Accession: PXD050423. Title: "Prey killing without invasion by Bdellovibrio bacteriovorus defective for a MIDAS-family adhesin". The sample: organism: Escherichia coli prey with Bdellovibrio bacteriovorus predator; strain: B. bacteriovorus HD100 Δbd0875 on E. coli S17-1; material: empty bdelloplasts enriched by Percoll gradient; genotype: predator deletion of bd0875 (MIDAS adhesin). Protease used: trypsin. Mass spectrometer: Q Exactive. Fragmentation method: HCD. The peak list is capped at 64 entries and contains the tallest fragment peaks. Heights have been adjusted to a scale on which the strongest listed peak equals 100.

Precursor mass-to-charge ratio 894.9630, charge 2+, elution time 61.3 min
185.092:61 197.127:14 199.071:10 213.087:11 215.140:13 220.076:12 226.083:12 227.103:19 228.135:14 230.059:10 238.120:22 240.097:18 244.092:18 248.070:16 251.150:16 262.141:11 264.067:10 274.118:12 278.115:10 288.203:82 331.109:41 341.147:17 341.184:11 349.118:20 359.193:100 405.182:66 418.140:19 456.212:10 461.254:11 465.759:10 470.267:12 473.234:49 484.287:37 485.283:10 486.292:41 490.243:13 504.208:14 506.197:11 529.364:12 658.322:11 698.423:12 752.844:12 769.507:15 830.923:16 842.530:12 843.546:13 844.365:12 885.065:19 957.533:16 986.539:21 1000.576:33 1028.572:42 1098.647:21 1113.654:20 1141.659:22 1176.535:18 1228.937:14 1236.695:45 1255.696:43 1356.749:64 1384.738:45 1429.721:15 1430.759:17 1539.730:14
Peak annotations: 405.182 (y4); 1356.749 (a13); 1384.738 (b13); 1255.696 (b12); 1028.572 (b10); 484.287 (b4); 1000.576 (a10); 1141.659 (b11); 1113.654 (a11); 341.147 (internal NEP); 957.533 (b9); 698.423 (b6); 470.267 (b9-H2O++)
Suggested sequence: RIVDTLTASALNEPSAM
Probability correct: 90%
Mods: none
Calculated monoisotopic mass: 1787.9087 Da
Error: +1.5 ppm
Matched intensity: 29%
Bonds covered: 7 of 16
Order not fixed by the main ion series: R1-D4, T5-L6, T7-S9, P14-M17